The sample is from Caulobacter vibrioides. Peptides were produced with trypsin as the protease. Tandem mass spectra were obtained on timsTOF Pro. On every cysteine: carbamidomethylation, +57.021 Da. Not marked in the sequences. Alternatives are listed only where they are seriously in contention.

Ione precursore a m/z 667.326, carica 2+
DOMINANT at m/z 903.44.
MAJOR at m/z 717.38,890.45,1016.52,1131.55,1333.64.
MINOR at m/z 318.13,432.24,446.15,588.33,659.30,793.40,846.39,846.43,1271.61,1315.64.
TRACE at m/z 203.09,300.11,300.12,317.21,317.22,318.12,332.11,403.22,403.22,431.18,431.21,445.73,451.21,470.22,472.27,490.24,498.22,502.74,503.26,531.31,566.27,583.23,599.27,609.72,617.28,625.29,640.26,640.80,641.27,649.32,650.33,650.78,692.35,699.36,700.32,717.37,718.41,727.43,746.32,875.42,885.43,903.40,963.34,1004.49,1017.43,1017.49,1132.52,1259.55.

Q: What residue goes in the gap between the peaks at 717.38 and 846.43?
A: The spacing comes out at 129.05. That corresponds to glutamate (E), residue mass 129.04.

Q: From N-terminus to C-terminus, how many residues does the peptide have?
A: Residues: 13.

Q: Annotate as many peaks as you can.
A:
ion	m/z
y(3) +LGK	317.22
y(4) +D	432.24
y(5) +V	531.31
y(6) +G	588.33
y(7) +E	717.38
y(8) +E	846.43
y(9) +G	903.44
y(10) +L	1016.52
y(11) +D	1131.55
b(3) +TTD	318.13
b(4) +L	431.21
b(6) +GE	617.28
b(7) +E	746.32
b(10) +GVD	1017.43
y(7)-18	699.36
y(9)-18	885.43
b(3)-18	300.12
b(5)-18	470.22
b(6)-18	599.27
a(4)	403.22
parent	1333.64

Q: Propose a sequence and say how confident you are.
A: TTDLGEEGVDLGK
Conf.: 0.99

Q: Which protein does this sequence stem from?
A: Cell cycle transcriptional regulator CtrA (ctrA, P0CAW8), residues 29 to 41.

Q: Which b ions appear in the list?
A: b3, b4, b6, b7 and b10.